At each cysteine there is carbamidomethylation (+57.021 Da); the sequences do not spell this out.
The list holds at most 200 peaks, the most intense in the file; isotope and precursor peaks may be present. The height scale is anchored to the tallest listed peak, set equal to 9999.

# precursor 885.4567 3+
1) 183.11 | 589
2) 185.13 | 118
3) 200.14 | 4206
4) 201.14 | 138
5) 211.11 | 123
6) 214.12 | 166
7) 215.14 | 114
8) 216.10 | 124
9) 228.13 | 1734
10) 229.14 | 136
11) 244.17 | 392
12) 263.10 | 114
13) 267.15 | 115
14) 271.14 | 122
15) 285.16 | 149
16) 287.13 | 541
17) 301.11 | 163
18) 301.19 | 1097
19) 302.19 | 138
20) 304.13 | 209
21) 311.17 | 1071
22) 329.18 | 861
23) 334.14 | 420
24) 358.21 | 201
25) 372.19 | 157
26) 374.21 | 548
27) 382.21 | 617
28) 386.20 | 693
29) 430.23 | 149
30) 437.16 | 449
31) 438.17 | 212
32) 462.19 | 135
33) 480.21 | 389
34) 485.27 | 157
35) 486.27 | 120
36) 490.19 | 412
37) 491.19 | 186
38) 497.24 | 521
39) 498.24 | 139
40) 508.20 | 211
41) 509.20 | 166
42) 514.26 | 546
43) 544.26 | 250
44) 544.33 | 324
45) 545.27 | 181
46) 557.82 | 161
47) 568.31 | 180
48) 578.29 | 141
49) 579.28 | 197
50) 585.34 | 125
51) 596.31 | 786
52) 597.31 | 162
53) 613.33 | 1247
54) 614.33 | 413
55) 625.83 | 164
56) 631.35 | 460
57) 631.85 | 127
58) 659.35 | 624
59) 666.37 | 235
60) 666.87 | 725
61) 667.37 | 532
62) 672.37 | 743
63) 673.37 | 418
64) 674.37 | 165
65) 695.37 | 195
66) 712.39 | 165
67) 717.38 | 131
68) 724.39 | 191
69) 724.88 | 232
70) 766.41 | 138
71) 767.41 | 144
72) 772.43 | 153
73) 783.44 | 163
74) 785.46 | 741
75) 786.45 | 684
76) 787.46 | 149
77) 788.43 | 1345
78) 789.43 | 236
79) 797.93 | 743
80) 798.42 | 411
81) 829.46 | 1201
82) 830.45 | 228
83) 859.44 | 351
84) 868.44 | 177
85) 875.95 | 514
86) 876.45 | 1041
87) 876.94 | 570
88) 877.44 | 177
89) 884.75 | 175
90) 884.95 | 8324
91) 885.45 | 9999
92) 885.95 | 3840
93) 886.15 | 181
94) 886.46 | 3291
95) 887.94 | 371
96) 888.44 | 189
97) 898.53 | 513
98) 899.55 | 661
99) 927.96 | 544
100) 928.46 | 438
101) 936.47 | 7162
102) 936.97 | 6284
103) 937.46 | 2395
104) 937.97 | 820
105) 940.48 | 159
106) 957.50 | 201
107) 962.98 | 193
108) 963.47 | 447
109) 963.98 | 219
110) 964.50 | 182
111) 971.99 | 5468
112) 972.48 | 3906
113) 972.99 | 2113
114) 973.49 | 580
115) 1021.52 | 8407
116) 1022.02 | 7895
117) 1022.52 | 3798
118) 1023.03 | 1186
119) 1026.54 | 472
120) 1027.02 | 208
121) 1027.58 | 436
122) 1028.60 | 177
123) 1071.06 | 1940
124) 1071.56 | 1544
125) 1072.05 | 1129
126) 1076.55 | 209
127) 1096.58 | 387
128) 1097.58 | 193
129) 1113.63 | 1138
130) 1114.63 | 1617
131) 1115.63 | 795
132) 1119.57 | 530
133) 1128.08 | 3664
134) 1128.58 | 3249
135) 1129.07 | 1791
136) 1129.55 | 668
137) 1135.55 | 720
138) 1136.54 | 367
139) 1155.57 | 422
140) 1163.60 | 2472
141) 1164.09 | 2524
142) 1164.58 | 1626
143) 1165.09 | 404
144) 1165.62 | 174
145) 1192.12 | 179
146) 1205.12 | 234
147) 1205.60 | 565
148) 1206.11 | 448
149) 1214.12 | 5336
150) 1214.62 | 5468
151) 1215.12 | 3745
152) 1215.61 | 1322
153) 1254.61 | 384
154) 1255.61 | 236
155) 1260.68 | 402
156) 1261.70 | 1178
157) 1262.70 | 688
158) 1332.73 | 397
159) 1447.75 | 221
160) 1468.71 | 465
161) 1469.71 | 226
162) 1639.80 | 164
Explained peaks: y(3)+ +AQR (374.21), y(6)+ +LTE (717.38), y(7)+ +A (788.43), y(10)+ +MTD (1135.55), y(15)++ (859.44), y(16)++ +G (887.94), y(17)++ +P (936.47), y(18)++ +A (971.99), y(19)++ +V (1021.52), y(20)++ +V (1071.06), y(21)++ +N (1128.08), y(22)++ +A (1163.60), y(23)++ +T (1214.12), b(2)+ +NI (228.13), b(3)+ +T (329.18), b(5)+ +AN (514.26), b(6)+ +V (613.33), b(7)+ +V (712.39), b(8)+ +A (783.44), b(17)++ (876.45), b(21)++ (1076.55), y(7)-NH3++ (386.20), y(17)-NH3++ (927.96), y(18)-H2O++ (962.98), y(18)-NH3++ (963.47), y(21)-NH3++ (1119.57), y(23)-H2O++ (1205.12), y(23)-NH3++ (1205.60), b(2)-NH3+ (211.11), b(3)-H2O+ (311.17), b(4)-H2O+ (382.21), b(5)-NH3+ (497.24), b(6)-NH3+ (596.31), b(7)-NH3+ (695.37), b(8)-NH3+ (766.41), a(2)+ (200.14), a(3)+ (301.19), a(6)+ (585.34), p+++ (885.45), int. AL (185.13), int. NV (214.12), int. IT (215.14), int. ANV (285.16), int. TAN (287.13), a(2)+ isotope (201.14), b(2)+ isotope (229.14), a(3)+ isotope (302.19), b(5)-NH3+ isotope (498.24), b(6)-NH3+ isotope (597.31), b(6)+ isotope (614.33), y(7)+ isotope (789.43), y(16)++ isotope (888.44), y(17)-NH3++ isotope (928.46), y(17)++ isotope (936.97), y(17)++ 2nd isotope (937.46), y(17)++ 3rd isotope (937.97), y(18)-NH3++ isotope (963.98), y(18)++ isotope (972.48), y(18)++ 2nd isotope (972.99), y(18)++ 3rd isotope (973.49), y(19)++ isotope (1022.02), y(19)++ 2nd isotope (1022.52), y(19)++ 3rd isotope (1023.03), y(20)++ isotope (1071.56), y(20)++ 2nd isotope (1072.05), y(21)++ isotope (1128.58), y(23)-NH3++ isotope (1206.11), y(23)++ isotope (1214.62), y(23)++ 2nd isotope (1215.12), y(23)++ 3rd isotope (1215.61)
Best match: NITANVVAPGPIRTDMTDALTEAQR, very high
Mods: none | Formula: C111H188N34O39S | Calculated monoisotopic mass: 2653.3494 Da | Error: -0.4 ppm | Matched intensity: 69% | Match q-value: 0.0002 | Organism: Frankia alni

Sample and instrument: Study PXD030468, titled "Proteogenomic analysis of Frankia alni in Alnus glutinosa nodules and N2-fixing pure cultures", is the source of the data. This one is from Frankia alni. Recorded for this sample: strain: ACN14a. The peptides result from digestion with trypsin. Spectra from Q Exactive HF.